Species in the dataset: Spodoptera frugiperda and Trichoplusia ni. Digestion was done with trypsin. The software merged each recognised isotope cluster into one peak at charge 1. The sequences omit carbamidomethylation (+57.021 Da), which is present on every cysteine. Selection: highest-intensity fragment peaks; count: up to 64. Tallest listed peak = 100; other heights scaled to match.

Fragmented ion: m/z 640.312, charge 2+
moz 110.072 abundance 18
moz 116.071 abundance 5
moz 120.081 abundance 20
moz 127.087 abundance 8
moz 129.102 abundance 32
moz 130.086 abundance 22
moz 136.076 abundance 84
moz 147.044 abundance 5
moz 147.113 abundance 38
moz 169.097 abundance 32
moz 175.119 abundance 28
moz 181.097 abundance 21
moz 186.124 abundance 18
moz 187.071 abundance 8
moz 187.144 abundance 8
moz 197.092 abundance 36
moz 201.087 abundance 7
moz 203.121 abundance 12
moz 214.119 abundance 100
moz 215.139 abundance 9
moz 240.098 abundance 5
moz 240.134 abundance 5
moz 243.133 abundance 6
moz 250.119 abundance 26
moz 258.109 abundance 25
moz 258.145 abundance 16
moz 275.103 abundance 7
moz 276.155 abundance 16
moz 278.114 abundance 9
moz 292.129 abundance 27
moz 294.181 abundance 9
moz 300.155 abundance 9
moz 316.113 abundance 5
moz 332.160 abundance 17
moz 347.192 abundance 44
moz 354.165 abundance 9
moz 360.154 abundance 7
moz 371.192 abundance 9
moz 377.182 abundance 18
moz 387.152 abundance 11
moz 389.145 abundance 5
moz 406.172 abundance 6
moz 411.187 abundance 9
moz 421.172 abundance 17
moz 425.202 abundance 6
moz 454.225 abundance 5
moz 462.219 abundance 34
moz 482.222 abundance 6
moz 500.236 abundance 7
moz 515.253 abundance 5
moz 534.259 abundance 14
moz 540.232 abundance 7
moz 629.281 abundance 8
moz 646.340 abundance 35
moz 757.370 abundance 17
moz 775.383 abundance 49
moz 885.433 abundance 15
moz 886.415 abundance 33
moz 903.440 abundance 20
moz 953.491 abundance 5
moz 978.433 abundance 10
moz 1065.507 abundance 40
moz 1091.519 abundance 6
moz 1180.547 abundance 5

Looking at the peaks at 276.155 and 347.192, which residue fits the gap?
Subtraction gives 71.037, which matches the residue mass of alanine (A) (71.037).

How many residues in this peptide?
The peptide has 11 residues.

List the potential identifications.
VNYQEIADAEK
Posterior probability: 99%

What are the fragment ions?
- 214.119: b2
- 136.076: Y immonium
- 775.383: y7
- 347.192: y3
- 147.113: y1
- 197.092: b2-NH3
- 646.340: y6
- 462.219: y4
- 886.415: y8-NH3
- 129.102: y1-H2O
- 292.129: internal-YQ
- 250.119: internal-NY-CO
- 258.109: internal-QE
- 130.086: y1-NH3
- 903.440: y8
- 186.124: a2
- 377.182: b3
- 421.172: internal-YQE
- 757.370: y7-H2O
- 258.145: y2-H2O
- 276.155: y2
- 885.433: y8-H2O
- 534.259: internal-YQEI
- 387.152: internal-ADAE
- 278.114: internal-NY
- 371.192: internal-QEI
- 300.155: internal-IAD
- 215.139: internal-EI-CO
- 187.071: internal-AD
- 201.087: internal-AE
- 360.154: b3-NH3
- 406.172: internal-NYQ
- 243.133: internal-EI
- 1180.547: y10
- 316.113: internal-DAE
- 240.098: internal-QE-H2O

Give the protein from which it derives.
Muscle-specific protein 300 kDa isoform X1 (LOC118265080, A0A9R0F4L3, Spodoptera frugiperda), residues 9858 to 9868 (other genes whose proteins hold it: 1).

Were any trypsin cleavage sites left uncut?
Zero.

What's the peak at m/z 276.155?
Peak m/z 276.155 -> y2: the last 2 residues (EK), charge 1+.

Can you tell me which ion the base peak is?
The ion b2 accounts for m/z 214.119: the first 2 residues (VN), charge 1+.